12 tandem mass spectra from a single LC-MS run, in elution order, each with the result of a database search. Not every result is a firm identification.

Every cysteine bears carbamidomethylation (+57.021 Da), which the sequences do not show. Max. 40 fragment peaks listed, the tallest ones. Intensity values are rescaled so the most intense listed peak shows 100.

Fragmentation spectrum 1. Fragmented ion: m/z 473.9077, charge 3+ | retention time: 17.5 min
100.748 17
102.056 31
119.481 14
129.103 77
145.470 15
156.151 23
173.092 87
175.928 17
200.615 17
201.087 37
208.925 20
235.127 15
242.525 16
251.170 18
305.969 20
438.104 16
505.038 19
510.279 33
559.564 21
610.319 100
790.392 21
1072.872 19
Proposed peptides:
  AEAEKTEQEKTR (confidence 90%)
Ion assignments:
100.748 17 unassigned
102.056 31 immonium E
119.481 14 unassigned
129.103 77 unassigned
145.470 15 unassigned
156.151 23 unassigned
173.092 87 a2
175.928 17 unassigned
200.615 17 unassigned
201.087 37 b2
208.925 20 unassigned
235.127 15 unassigned
242.525 16 unassigned
251.170 18 unassigned
305.969 20 unassigned
438.104 16 unassigned
505.038 19 unassigned
510.279 33 y8 2+
559.564 21 unassigned
610.319 100 y10 2+
790.392 21 y6
1072.872 19 unassigned

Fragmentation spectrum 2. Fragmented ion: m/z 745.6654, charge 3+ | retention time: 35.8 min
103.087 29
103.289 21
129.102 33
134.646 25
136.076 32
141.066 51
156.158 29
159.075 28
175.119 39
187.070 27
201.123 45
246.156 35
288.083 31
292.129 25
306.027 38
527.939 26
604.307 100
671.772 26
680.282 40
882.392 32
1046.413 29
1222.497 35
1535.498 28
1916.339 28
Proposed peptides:
  ADDGLYQLHCQNSEGTAEAR (confidence 90%)
Ion assignments:
103.087 29 unassigned
103.289 21 unassigned
129.102 33 unassigned
134.646 25 unassigned
136.076 32 immonium Y
141.066 51 unassigned
156.158 29 unassigned
159.075 28 a2
175.119 39 y1
187.070 27 b2
201.123 45 unassigned
246.156 35 y2
288.083 31 int DDG
292.129 25 int YQ
306.027 38 unassigned
527.939 26 unassigned
604.307 100 y6
671.772 26 y12-NH3 2+
680.282 40 y12 2+
882.392 32 y15 2+
1046.413 29 unassigned
1222.497 35 y11
1535.498 28 unassigned
1916.339 28 unassigned

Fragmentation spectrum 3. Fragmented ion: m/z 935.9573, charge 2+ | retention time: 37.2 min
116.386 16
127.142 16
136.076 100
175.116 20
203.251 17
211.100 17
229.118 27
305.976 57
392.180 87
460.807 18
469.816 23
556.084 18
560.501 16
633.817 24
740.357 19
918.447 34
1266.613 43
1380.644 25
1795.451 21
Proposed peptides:
  DLYVNPNHQTSLGQER (confidence 90%)
Ion assignments:
116.386 16 unassigned
127.142 16 unassigned
136.076 100 immonium Y
175.116 20 y1
203.251 17 unassigned
211.100 17 unassigned
229.118 27 b2
305.976 57 unassigned
392.180 87 b3
460.807 18 unassigned
469.816 23 unassigned
556.084 18 unassigned
560.501 16 unassigned
633.817 24 y11 2+
740.357 19 y13 2+
918.447 34 y8
1266.613 43 y11
1380.644 25 y12
1795.451 21 unassigned

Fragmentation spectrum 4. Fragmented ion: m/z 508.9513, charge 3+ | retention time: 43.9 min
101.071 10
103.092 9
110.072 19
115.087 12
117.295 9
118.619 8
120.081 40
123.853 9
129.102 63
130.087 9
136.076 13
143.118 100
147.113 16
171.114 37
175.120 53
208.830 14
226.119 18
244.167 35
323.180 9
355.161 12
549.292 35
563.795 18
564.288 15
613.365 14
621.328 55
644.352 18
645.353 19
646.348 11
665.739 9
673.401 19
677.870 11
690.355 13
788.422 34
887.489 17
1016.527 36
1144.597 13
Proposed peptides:
  GILPQEVDKEIQR (confidence 99%)
Ion assignments:
101.071 10 immonium Q
103.092 9 unassigned
110.072 19 unassigned
115.087 12 unassigned
117.295 9 unassigned
118.619 8 unassigned
120.081 40 unassigned
123.853 9 unassigned
129.102 63 unassigned
130.087 9 unassigned
136.076 13 unassigned
143.118 100 a2
147.113 16 unassigned
171.114 37 b2
175.120 53 y1
208.830 14 unassigned
226.119 18 int PQ
244.167 35 unassigned
323.180 9 unassigned
355.161 12 int PQE
549.292 35 unassigned
563.795 18 y9-H2O 2+
564.288 15 y9-NH3 2+
613.365 14 unassigned
621.328 55 y10 2+
644.352 18 unassigned
645.353 19 unassigned
646.348 11 unassigned
665.739 9 unassigned
673.401 19 y5
677.870 11 y11 2+
690.355 13 unassigned
788.422 34 y6
887.489 17 y7
1016.527 36 y8
1144.597 13 y9

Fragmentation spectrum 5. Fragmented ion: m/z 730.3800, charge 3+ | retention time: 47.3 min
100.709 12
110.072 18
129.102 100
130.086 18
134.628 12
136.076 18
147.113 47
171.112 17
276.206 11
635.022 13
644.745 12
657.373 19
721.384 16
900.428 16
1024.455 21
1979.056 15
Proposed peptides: none found

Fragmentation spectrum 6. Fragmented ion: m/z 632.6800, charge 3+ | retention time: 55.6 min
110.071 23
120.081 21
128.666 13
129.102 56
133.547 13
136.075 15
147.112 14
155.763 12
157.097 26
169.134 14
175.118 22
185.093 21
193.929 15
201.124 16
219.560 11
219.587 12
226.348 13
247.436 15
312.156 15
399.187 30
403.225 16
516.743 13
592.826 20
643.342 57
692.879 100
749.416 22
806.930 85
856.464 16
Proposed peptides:
  SPVDIVTGGISPVRDLDR (confidence 90%)
Ion assignments:
110.071 23 unassigned
120.081 21 unassigned
128.666 13 unassigned
129.102 56 unassigned
133.547 13 unassigned
136.075 15 unassigned
147.112 14 unassigned
155.763 12 unassigned
157.097 26 a2
169.134 14 unassigned
175.118 22 y1
185.093 21 b2
193.929 15 unassigned
201.124 16 int VT
219.560 11 unassigned
219.587 12 unassigned
226.348 13 unassigned
247.436 15 unassigned
312.156 15 int PVD
399.187 30 b4
403.225 16 y3
516.743 13 unassigned
592.826 20 y11 2+
643.342 57 y12 2+
692.879 100 y13 2+
749.416 22 y14 2+
806.930 85 y15 2+
856.464 16 y16 2+

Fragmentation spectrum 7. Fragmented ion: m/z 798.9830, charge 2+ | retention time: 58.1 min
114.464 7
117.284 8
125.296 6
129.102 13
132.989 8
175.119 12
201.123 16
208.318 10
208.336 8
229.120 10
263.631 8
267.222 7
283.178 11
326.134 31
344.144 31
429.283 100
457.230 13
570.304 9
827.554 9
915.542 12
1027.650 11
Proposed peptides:
  EVDILISTALIPGKK (confidence 90%)
Ion assignments:
114.464 7 unassigned
117.284 8 unassigned
125.296 6 unassigned
129.102 13 y1-H2O
132.989 8 unassigned
175.119 12 unassigned
201.123 16 a2
208.318 10 unassigned
208.336 8 unassigned
229.120 10 b2
263.631 8 unassigned
267.222 7 unassigned
283.178 11 int PGK
326.134 31 b3-H2O
344.144 31 b3
429.283 100 y4
457.230 13 b4
570.304 9 b5
827.554 9 unassigned
915.542 12 unassigned
1027.650 11 y10

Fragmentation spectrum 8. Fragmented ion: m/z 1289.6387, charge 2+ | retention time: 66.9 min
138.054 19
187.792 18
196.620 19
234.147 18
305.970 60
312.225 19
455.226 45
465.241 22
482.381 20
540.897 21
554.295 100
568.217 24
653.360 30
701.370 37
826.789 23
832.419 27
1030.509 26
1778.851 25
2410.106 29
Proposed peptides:
  VPAGSAAVFPCIASGYPTPDISWSK (confidence 90%)
Ion assignments:
138.054 19 unassigned
187.792 18 unassigned
196.620 19 unassigned
234.147 18 y2
305.970 60 unassigned
312.225 19 unassigned
455.226 45 int PAGSAA
465.241 22 b6-H2O
482.381 20 unassigned
540.897 21 unassigned
554.295 100 b7
568.217 24 unassigned
653.360 30 b8
701.370 37 unassigned
826.789 23 unassigned
832.419 27 y7
1030.509 26 y9
1778.851 25 y16
2410.106 29 unassigned

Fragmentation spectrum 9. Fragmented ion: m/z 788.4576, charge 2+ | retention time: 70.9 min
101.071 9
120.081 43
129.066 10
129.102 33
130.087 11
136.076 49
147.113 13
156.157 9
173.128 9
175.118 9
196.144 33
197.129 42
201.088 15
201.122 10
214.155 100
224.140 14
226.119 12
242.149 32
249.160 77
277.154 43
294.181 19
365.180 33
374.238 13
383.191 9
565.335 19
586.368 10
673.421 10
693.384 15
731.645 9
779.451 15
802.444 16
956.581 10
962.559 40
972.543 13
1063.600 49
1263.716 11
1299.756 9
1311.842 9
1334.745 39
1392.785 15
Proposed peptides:
  QIASLTGLVQSALFK (confidence 99%)
Ion assignments:
101.071 9 a1
120.081 43 immonium F
129.066 10 unassigned
129.102 33 y1-H2O
130.087 11 y1-NH3
136.076 49 unassigned
147.113 13 y1
156.157 9 unassigned
173.128 9 int SL-CO
175.118 9 unassigned
196.144 33 unassigned
197.129 42 unassigned
201.088 15 unassigned
201.122 10 int SL
214.155 100 a2
224.140 14 b2-H2O
226.119 12 unassigned
242.149 32 b2
249.160 77 unassigned
277.154 43 y2-NH3
294.181 19 y2
365.180 33 unassigned
374.238 13 unassigned
383.191 9 b4-NH3
565.335 19 y5
586.368 10 unassigned
673.421 10 unassigned
693.384 15 y6
731.645 9 unassigned
779.451 15 precursor-H2O 2+
802.444 16 unassigned
956.581 10 unassigned
962.559 40 y9
972.543 13 unassigned
1063.600 49 y10
1263.716 11 y12
1299.756 9 unassigned
1311.842 9 unassigned
1334.745 39 y13
1392.785 15 unassigned

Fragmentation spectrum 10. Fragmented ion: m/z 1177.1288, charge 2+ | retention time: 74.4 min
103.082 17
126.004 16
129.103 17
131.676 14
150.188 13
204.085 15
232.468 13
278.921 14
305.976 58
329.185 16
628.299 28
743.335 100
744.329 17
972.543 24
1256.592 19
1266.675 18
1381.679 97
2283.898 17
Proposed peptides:
  ATRPSDDPLSLLDPLWTLNKT (confidence 60%)
Ion assignments:
103.082 17 unassigned
126.004 16 unassigned
129.103 17 unassigned
131.676 14 unassigned
150.188 13 unassigned
204.085 15 unassigned
232.468 13 unassigned
278.921 14 unassigned
305.976 58 unassigned
329.185 16 b3
628.299 28 b6
743.335 100 b7
744.329 17 unassigned
972.543 24 y8
1256.592 19 unassigned
1266.675 18 b12
1381.679 97 b13
2283.898 17 unassigned

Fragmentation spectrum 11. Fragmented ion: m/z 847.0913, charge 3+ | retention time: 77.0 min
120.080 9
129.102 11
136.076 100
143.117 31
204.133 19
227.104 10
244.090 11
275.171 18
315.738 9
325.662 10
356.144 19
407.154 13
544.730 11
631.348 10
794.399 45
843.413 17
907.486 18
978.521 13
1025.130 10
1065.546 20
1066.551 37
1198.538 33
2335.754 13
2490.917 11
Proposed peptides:
  GINDSKDLPEEYLSAIYNEIAGK (confidence 90%)
Ion assignments:
120.080 9 unassigned
129.102 11 y1-H2O
136.076 100 immonium Y
143.117 31 a2
204.133 19 y2
227.104 10 int PE
244.090 11 int NE
275.171 18 y3
315.738 9 unassigned
325.662 10 unassigned
356.144 19 int PEE
407.154 13 int YNE
544.730 11 unassigned
631.348 10 y6
794.399 45 y7
843.413 17 b8
907.486 18 y8
978.521 13 y9
1025.130 10 unassigned
1065.546 20 y10
1066.551 37 unassigned
1198.538 33 b11
2335.754 13 unassigned
2490.917 11 unassigned

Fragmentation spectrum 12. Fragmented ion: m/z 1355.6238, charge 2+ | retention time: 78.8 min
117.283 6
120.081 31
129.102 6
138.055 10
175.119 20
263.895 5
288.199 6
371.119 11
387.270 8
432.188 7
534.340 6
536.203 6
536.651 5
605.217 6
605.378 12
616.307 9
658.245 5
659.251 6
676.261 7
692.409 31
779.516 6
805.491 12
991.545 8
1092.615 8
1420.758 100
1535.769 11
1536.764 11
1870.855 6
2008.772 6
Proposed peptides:
  EDGSFSAFGNYDPSGSTWLSAFVLR (confidence 90%)
Ion assignments:
117.283 6 unassigned
120.081 31 immonium F
129.102 6 unassigned
138.055 10 unassigned
175.119 20 y1
263.895 5 unassigned
288.199 6 y2
371.119 11 b4-H2O
387.270 8 y3
432.188 7 int GSTW
534.340 6 y4
536.203 6 b5
536.651 5 unassigned
605.217 6 b6-H2O
605.378 12 y5
616.307 9 unassigned
658.245 5 unassigned
659.251 6 unassigned
676.261 7 b7-H2O
692.409 31 y6
779.516 6 unassigned
805.491 12 y7
991.545 8 unassigned
1092.615 8 y9
1420.758 100 y13
1535.769 11 y14
1536.764 11 y14 isotope
1870.855 6 unassigned
2008.772 6 unassigned

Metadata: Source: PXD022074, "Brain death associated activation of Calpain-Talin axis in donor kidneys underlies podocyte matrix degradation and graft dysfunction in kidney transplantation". Source species: Homo sapiens. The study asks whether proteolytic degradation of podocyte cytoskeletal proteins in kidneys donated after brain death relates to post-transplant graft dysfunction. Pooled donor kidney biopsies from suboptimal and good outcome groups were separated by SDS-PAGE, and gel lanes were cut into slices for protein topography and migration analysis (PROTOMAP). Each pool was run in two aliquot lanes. Conditions of this sample: run type: fraction series; material: kidney cortex biopsy, pooled; fraction: gel slice 05. Cleavage enzyme: trypsin. MS used: Q Exactive HF.